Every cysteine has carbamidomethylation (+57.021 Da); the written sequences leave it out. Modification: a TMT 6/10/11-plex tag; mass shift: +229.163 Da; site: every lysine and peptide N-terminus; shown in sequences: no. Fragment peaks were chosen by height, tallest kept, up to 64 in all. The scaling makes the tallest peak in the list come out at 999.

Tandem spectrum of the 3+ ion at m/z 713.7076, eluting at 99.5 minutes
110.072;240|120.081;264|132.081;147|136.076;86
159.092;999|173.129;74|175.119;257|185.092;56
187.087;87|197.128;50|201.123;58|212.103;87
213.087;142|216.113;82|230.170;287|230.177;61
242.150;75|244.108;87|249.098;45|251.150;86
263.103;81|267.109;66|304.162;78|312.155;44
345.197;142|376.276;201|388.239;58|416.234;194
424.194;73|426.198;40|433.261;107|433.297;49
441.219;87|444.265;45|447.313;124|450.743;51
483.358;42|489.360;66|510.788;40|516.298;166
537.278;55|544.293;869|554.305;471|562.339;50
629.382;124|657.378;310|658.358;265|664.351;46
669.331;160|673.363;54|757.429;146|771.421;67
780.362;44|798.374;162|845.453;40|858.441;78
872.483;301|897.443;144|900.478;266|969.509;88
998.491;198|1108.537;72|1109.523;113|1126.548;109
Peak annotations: {"y1 +R": 175.119, "y2 +E": 304.162, "y3 +H": 441.219, "y4 +L": 554.305, "y5 +D": 669.331, "y6 +E": 798.374, "y7 +V": 897.443, "y8 +T": 998.491, "y9 +Q": 1126.548, "b1 +D": 345.197, "b2 +A": 416.234, "b3 +Q": 544.293, "b4 +I": 657.378, "b6 +GW": 900.478, "y3-NH3": 424.194, "y4-NH3": 537.278, "y6-H2O": 780.362, "y9-H2O": 1108.537, "y9-NH3": 1109.523, "a2": 388.239, "a3": 516.298, "a4": 629.382, "a6": 872.483, "int TV-CO": 173.129, "int TV": 201.123, "int GW-CO": 216.113, "int QI": 242.150, "int GW": 244.108, "int HE-H2O": 249.098, "int LH": 251.150, "int HE": 267.109, "imm. H": 110.072, "imm. W": 159.092, "tag ion": 230.170}
Best match: DAQIGWIQTVEDLHER, 0.99
Chemical formula: C91[13C]4H148N25[15N]O30 | Calculated mass: 2138.0959 Da | Explained intensity: 71% | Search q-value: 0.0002 | Taxon: Homo sapiens | Precursor neutral mass: 2138.101 Da

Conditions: Organism: Homo sapiens. Sample details: run type: fraction series; material: cells; fraction: 3. Protease for the digest: trypsin. Instrument and fragmentation method: Q Exactive HF, HCD.